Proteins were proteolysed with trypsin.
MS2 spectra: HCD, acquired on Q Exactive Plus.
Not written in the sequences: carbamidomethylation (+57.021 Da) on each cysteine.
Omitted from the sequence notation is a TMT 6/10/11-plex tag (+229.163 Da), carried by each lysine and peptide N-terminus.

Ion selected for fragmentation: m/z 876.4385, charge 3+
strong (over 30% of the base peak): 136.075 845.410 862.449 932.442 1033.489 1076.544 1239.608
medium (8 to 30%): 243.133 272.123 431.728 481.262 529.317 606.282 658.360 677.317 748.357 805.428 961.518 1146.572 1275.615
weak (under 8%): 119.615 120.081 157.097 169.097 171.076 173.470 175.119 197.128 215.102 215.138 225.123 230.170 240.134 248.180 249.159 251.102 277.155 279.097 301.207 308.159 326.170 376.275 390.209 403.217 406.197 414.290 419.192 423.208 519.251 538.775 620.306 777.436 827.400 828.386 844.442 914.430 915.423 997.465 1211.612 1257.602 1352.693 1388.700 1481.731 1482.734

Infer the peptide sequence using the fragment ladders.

A neutral mass of 2626.294 Da follows from the precursor at m/z 876.4385 with charge 3+.

y series, read from the C-terminus, beginning at water plus a proton (19.018):
y1 175.119: +156.101 = R
y3 390.209: +215.090 = perhaps N + T, or Q + S (order unknown)
y4 519.251: +129.042 = E
y5 606.282: +87.031 = S
y6 677.317: +71.035 = A
y7 748.357: +71.040 = A
y8 845.410: +97.053 = P
y9 932.442: +87.032 = S
y10 1033.489: +101.047 = T
y11 1146.572: +113.083 = L/I
y12 1275.615: +129.043 = E
y13 1388.700: +113.085 = L/I
From the final y ion to the full peptide (MH+): 1238.60 = residues left unassigned

The b series goes from the N-terminus, and its starting value is a proton (1.007):
b1 301.207: +300.200 = A with the terminal +229.16
b2 414.290: +113.083 = L/I
b3 529.317: +115.027 = D
b4 658.360: +129.043 = E
b5 805.428: +147.068 = F
b6 862.449: +57.021 = G
b7 961.518: +99.069 = V
b8 1076.544: +115.026 = D
b9 1239.608: +163.064 = Y
b10 1352.693: +113.085 = L/I
b11 1481.731: +129.038 = E

Reading, N- to C-terminus: ALDEFGVDYLELTSPAASE[gap 215.090]R (unresolved stretches are given as masses). Read L as L or I.

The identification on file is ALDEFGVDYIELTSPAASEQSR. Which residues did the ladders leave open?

QS accounts for the 215.090 gap (calc. 215.091).
The whole peptide comes to 2626.297 Da, against 2626.294 measured.

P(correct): 99%
Peaks accounted for:
  175.119 y_1
  390.209 y_3
  519.251 y_4
  606.282 y_5
  677.317 y_6
  748.357 y_7
  845.410 y_8
  423.208 y_8++
  932.442 y_9
  1033.489 y_10
  1146.572 y_11
  1275.615 y_12
  1388.700 y_13
  301.207 b_1
  414.290 b_2
  529.317 b_3
  658.360 b_4
  805.428 b_5
  862.449 b_6
  961.518 b_7
  1076.544 b_8
  1239.608 b_9
  1352.693 b_10
  1481.731 b_11
  827.400 y_8-H2O
  828.386 y_8-NH3
  914.430 y_9-H2O
  915.423 y_9-NH3
  1257.602 y_12-H2O
  844.442 b_6-H2O
  777.436 a_5
  1211.612 a_9
  157.097 int GV
  169.097 int PA
  197.128 int LT-H2O
  215.102 int VD
  215.138 int LT
  225.123 int IE-H2O
  240.134 int PAA
  243.133 int IE
  249.159 int YI-CO
  251.102 int DY-CO
  272.123 int GVD
  277.155 int YI
  279.097 int DY
  406.197 int YIE
  419.192 int FGVD
  120.081 F immonium
  136.075 Y immonium
  230.170 cleaved tag
  1482.734 b_11 isotope